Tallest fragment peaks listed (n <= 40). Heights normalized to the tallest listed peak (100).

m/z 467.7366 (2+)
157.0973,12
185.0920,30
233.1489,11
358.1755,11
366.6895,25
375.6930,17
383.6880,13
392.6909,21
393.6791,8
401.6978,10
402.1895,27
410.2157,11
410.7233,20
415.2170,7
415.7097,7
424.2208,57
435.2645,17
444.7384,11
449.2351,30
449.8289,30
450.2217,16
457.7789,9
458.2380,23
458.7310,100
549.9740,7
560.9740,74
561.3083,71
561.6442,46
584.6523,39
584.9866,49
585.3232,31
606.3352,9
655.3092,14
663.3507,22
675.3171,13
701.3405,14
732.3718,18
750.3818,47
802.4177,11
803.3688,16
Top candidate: SPSGSKMQL 0.99
Modified residues: none
Molecular formula: C38H67N11O14S
Precursor error: -0.3 ppm
Explained intensity: 41%
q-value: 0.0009
Source protein: Mitotic spindle assembly checkpoint protein MAD1 (MAD1L1, Q9Y6D9)
Protein positions: 669-677
Taxon: Homo sapiens
Order not shown by the fragments: S5-M7
Ion assignments:
157.0973 a2
185.0920 b2
366.6895 y7-H2O²⁺
375.6930 y7²⁺
393.6791 b8-NH3²⁺
402.1895 b8²⁺
415.2170 y8-H2O²⁺
415.7097 y8-NH3²⁺
424.2208 y8²⁺
458.7310 p-H2O²⁺
606.3352 y5
663.3507 y6
675.3171 b7
732.3718 y7-H2O
750.3818 y7
803.3688 b8

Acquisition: The sample under study is from Homo sapiens. The study profiles HLA class I and class II (HLA-DR) ligandomes of primary acute myeloid leukemia tumor samples and two AML cell lines to look for endogenous neoantigens from recurrent shared mutations such as NPM1. Thirteen patient PBMC samples were each measured three times with complementary acquisition methods on an Orbitrap Elite, and the cell lines were measured on a Fusion Lumos. Recorded for this sample: material: peripheral blood mononuclear cells; clinical group: acute myeloid leukemia; extract: HLA-bound peptides (immunoprecipitation). These peptides were analyzed without prior protease digestion. Fragment ions were generated by CID.